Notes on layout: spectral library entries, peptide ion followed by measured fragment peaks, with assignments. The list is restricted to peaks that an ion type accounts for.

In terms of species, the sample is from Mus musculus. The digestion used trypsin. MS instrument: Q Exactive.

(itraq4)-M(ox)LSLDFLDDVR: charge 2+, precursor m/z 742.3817
120.08 6 imm(F)
145.11 9 cleaved tag
158.09 5 y1-NH3
175.12 27 y1
201.12 2 internal LS
257.16 5 y2-NH3
274.19 100 y2
292.14 9 b1
389.21 13 y3
428.26 5 b3-CH4SO
487.21 3 y4-NH3
492.26 3 b3
504.24 3 y4
656.37 20 b5-CH4SO
710.38 17 precursor-CH4SO++
720.37 7 b5
764.39 25 y6
803.44 5 b6-CH4SO
867.44 3 b6
879.41 8 y7
992.50 7 y8
1031.55 3 b8-CH4SO
1079.53 15 y9
1146.58 7 b9-CH4SO
1192.62 14 y10
Probability: 99%

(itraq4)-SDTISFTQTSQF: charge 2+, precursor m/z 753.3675
101.07 28 imm(Q)
120.08 72 imm(F)
145.11 56 cleaved tag
166.09 27 y1
232.14 19 b1
276.13 49 y2-H2O
277.12 38 y2-NH3
317.15 11 internal QTS
347.17 39 b2
430.21 58 b3-H2O
448.21 75 b3
533.30 27 a4
543.29 39 b4-H2O
561.30 69 b4
630.32 100 b5-H2O
648.33 66 b5
767.41 11 a6
777.39 50 b6-H2O
795.40 19 b6
878.44 47 b7-H2O
Probability: 99%

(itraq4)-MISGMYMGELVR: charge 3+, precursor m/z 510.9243
104.05 25 imm(M)
136.08 89 imm(Y)
145.11 19 cleaved tag
158.09 7 y1-NH3
159.08 4 internal GE-CO
175.12 40 y1
185.16 5 internal LV-CO
187.07 6 internal GE
201.12 4 internal IS
213.16 4 internal LV
248.15 4 a1
257.16 8 y2-NH3
274.19 9 y2
276.15 15 b1
300.15 14 internal GEL
318.11 6 internal MGE
370.24 4 y3-NH3
387.27 23 y3
389.23 10 b2
458.25 6 b3-H2O
476.27 6 b3
515.28 29 b4-H2O
516.32 11 y4
533.29 79 b4
573.34 100 y5
636.33 22 a5
664.33 39 b5
704.38 42 y6
799.40 7 a6
827.39 8 b6
867.44 11 y7
Probability: 99%

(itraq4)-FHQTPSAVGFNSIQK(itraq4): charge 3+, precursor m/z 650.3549
110.07 27 imm(H)
120.08 53 imm(F)
145.11 28 cleaved tag
157.10 7 internal VG
167.08 15 internal PS-H2O
185.09 9 internal PS
202.08 9 internal NS
234.12 7 internal FN-CO
238.12 18 internal PSA-H2O
256.13 12 internal PSA
262.12 10 internal FN
266.12 7 internal HQ
279.15 11 b3++
291.21 100 y1
292.18 7 b1
320.67 10 b4-H2O++
329.67 23 b4++
401.27 24 y2-H2O
402.25 58 y2-NH3
412.71 48 b6-H2O++
419.27 48 y2
421.72 31 b6++
429.23 24 b2
448.23 24 b7-H2O++
457.24 18 b7++
532.36 25 y3
535.28 9 b9++
557.29 31 b3
619.39 29 y4
640.33 44 b4-H2O
658.34 40 b4
716.41 10 y5-NH3
733.43 24 y5
824.42 9 b6-H2O
842.42 9 b6
880.50 10 y6
895.46 12 b7-H2O
913.46 13 b7
920.50 10 y7-NH3
937.52 28 y7
1069.55 7 b9
Probability: 99%

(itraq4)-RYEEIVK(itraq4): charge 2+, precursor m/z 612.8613
145.11 15 cleaved tag
291.21 100 y1
293.11 5 internal YE
301.21 4 b1
361.68 8 b4++
390.28 41 y2
422.15 10 internal YEE
436.28 4 a2
447.25 6 b2-NH3
464.27 3 b2
503.37 19 y3
565.32 8 a3
576.29 15 b3-NH3
593.32 18 b3
603.85 10 precursor-H2O++
604.35 66 precursor-NH3++
632.41 14 y4
694.36 12 a4
705.33 37 b4-NH3
722.36 45 b4
743.44 5 y5-H2O
761.45 9 y5
807.45 10 a5
818.42 17 b5-NH3
835.45 21 b5
906.52 23 a6
917.49 5 b6-NH3
924.52 25 y6
934.51 18 b6
Probability: 99%